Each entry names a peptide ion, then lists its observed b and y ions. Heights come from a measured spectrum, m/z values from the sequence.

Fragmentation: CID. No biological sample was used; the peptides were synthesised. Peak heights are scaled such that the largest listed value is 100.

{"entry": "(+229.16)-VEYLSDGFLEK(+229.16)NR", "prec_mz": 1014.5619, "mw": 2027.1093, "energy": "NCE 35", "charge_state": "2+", "peaks": [[329.239, 3, "b1"], [458.281, 13, "b2"], [546.822, 8, "y7++"], [621.345, 12, "b3"], [646.420, 12, "y3"], [734.429, 11, "b4"], [775.462, 4, "y4"], [785.925, 7, "y11++"], [821.461, 4, "b5"], [850.446, 2, "y12++"], [870.485, 2, "b11++"], [888.546, 3, "y5"], [927.506, 8, "b12++"], [936.488, 100, "b6"], [993.509, 4, "b7"], [1035.615, 2, "y6"], [1092.636, 87, "y7"], [1140.578, 4, "b8"], [1207.663, 5, "y8"], [1253.661, 3, "b9"], [1294.695, 11, "y9"], [1382.704, 7, "b10"], [1407.779, 5, "y10"], [1570.843, 5, "y11"], [1699.885, 6, "y12"], [1854.005, 3, "b12"]]}

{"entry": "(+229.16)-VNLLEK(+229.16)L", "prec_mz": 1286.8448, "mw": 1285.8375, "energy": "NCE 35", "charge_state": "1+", "peaks": [[443.282, 6, "b2"], [489.360, 14, "y2"], [556.366, 11, "b3"], [618.402, 11, "y3"], [669.450, 15, "b4"], [731.486, 8, "y4"], [798.492, 29, "b5"], [844.570, 8, "y5"], [958.613, 28, "y6"], [1155.750, 100, "b6"]]}

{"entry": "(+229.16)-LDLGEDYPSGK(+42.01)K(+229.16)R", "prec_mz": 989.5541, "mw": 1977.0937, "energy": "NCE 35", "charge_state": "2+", "peaks": [[343.254, 3, "b1"], [458.281, 23, "b2"], [472.298, 2, "y6++"], [532.377, 2, "y2"], [553.830, 16, "y7++"], [571.365, 5, "b3"], [611.343, 2, "y8++"], [628.387, 4, "b4"], [702.482, 1, "y3"], [704.375, 2, "y10++"], [757.429, 9, "b5"], [759.504, 4, "y4"], [760.917, 44, "y11++"], [818.431, 6, "y12++"], [846.536, 3, "y5"], [872.456, 99, "b6"], [902.498, 6, "b12++"], [943.589, 20, "y6"], [1035.520, 8, "b7"], [1106.652, 100, "y7"], [1219.604, 1, "b9"], [1221.679, 9, "y8"], [1350.721, 2, "y9"], [1407.743, 6, "y10"], [1446.731, 1, "b11"], [1520.827, 15, "y11"], [1635.854, 5, "y12"], [1803.989, 3, "b12"]]}

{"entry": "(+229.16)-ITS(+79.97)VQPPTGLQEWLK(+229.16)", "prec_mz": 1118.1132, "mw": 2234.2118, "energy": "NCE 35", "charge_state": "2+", "peaks": [[343.254, 3, "b1"], [376.276, 7, "y1"], [444.302, 4, "b2"], [489.360, 4, "y2"], [611.300, 2, "b3"], [675.439, 7, "y3"], [699.403, 7, "y10++"], [804.482, 4, "y4"], [838.427, 44, "b5"], [932.540, 5, "y5"], [946.990, 1, "y14++"], [1032.533, 14, "b7"], [1045.624, 2, "y6"], [1102.646, 4, "y7"], [1203.693, 2, "y8"], [1300.746, 6, "y9"], [1303.686, 2, "b10"], [1397.799, 100, "y10"], [1431.745, 1, "b11"], [1525.858, 7, "y11"], [1560.787, 2, "b12"], [1624.926, 5, "y12"], [1859.951, 3, "b14"], [1892.972, 1, "y14"]]}

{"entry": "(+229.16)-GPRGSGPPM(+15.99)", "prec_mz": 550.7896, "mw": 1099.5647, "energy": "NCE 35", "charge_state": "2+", "peaks": [[166.053, 6, "y1"], [263.106, 18, "y2"], [287.192, 8, "b1"], [299.187, 3, "b4++"], [342.703, 11, "b5++"], [359.171, 2, "y7++"], [360.159, 33, "y3"], [371.214, 17, "b6++"], [384.244, 2, "b2"], [407.697, 2, "y8++"], [417.180, 11, "y4"], [419.740, 62, "b7++"], [468.267, 100, "b8++"], [504.212, 6, "y5"], [540.346, 12, "b3"], [561.234, 3, "y6"], [597.367, 4, "b4"], [684.399, 7, "b5"], [717.335, 1, "y7"], [741.421, 28, "b6"], [814.388, 7, "y8"], [838.473, 10, "b7"], [935.526, 11, "b8"]]}

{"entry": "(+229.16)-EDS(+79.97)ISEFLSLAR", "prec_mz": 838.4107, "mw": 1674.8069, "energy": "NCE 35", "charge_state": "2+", "peaks": [[246.156, 2, "y2"], [359.240, 21, "y3"], [418.237, 1, "y7++"], [446.272, 20, "y4"], [461.753, 1, "y8++"], [474.240, 100, "b2"], [518.295, 2, "y9++"], [559.356, 17, "y5"], [601.794, 12, "y10++"], [641.238, 9, "b3"], [659.308, 10, "y11++"], [706.425, 60, "y6"], [754.322, 13, "b4"], [841.354, 2, "b5"], [922.499, 48, "y8"], [970.397, 19, "b6"], [1035.583, 70, "y9"], [1117.465, 13, "b7"], [1202.582, 39, "y10"], [1230.549, 15, "b8"], [1317.609, 6, "y11"], [1430.665, 3, "b10"], [1501.703, 13, "b11"]]}

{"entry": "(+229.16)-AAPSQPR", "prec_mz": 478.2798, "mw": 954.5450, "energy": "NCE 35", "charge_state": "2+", "peaks": [[175.119, 14, "y1"], [272.172, 18, "y2"], [301.207, 37, "b1"], [372.244, 58, "b2"], [400.230, 73, "y3"], [487.262, 4, "y4"], [556.329, 15, "b4"], [584.315, 50, "y5"], [655.352, 44, "y6"], [684.388, 100, "b5"], [781.441, 10, "b6"]]}

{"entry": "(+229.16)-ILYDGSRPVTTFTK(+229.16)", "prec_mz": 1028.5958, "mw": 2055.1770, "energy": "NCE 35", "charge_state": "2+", "peaks": [[343.254, 7, "b1"], [376.276, 9, "y1"], [456.338, 7, "b2"], [477.323, 6, "y2"], [619.402, 5, "b3"], [624.392, 9, "y3"], [661.885, 100, "y10++"], [719.399, 4, "y11++"], [725.440, 8, "y4"], [734.429, 59, "b4"], [791.450, 2, "b5"], [826.487, 10, "y5"], [840.962, 3, "b13++"], [857.472, 5, "y13++"], [878.482, 3, "b6"], [925.556, 1, "y6"], [1022.608, 2, "y7"], [1034.583, 2, "b7"], [1178.709, 1, "y8"], [1230.704, 3, "b9"], [1265.741, 2, "y9"], [1322.763, 50, "y10"], [1331.752, 1, "b10"], [1432.800, 1, "b11"], [1437.790, 3, "y11"], [1579.868, 3, "b12"], [1600.853, 5, "y12"], [1680.916, 4, "b13"], [1713.937, 5, "y13"]]}

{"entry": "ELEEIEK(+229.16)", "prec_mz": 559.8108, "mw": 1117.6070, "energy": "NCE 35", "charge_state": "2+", "peaks": [[243.134, 4, "b2"], [372.177, 8, "b3"], [374.226, 2, "y4++"], [376.276, 52, "y1"], [438.747, 9, "y5++"], [495.289, 4, "y6++"], [501.219, 14, "b4"], [505.318, 100, "y2"], [614.303, 31, "b5"], [618.402, 30, "y3"], [743.346, 13, "b6"], [747.445, 13, "y4"], [876.488, 7, "y5"]]}

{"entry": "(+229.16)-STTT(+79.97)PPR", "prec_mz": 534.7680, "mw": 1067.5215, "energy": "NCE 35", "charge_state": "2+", "peaks": [[175.119, 36, "y1"], [272.172, 32, "y2"], [275.623, 7, "y4++"], [317.202, 4, "b1"], [326.147, 11, "y5++"], [369.224, 67, "y3"], [376.671, 100, "y6++"], [418.250, 9, "b2"], [519.298, 86, "b3"], [550.238, 3, "y4"], [651.286, 9, "y5"], [700.312, 28, "b4"], [752.334, 7, "y6"], [797.364, 19, "b5"], [894.417, 17, "b6"]]}

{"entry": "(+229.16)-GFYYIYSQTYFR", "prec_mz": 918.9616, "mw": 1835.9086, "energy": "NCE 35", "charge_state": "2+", "peaks": [[287.192, 12, "b1"], [322.187, 3, "y2"], [434.260, 33, "b2"], [485.251, 8, "y3"], [586.298, 10, "y4"], [597.323, 51, "b3"], [620.803, 1, "y9++"], [702.335, 2, "y10++"], [714.357, 13, "y5"], [760.387, 90, "b4"], [775.869, 3, "y11++"], [801.389, 35, "y6"], [873.471, 100, "b5"], [964.452, 71, "y7"], [1036.534, 50, "b6"], [1077.536, 53, "y8"], [1123.566, 18, "b7"], [1240.600, 62, "y9"], [1251.625, 14, "b8"], [1352.672, 14, "b9"], [1403.663, 41, "y10"], [1515.736, 6, "b10"], [1550.731, 15, "y11"], [1662.804, 10, "b11"]]}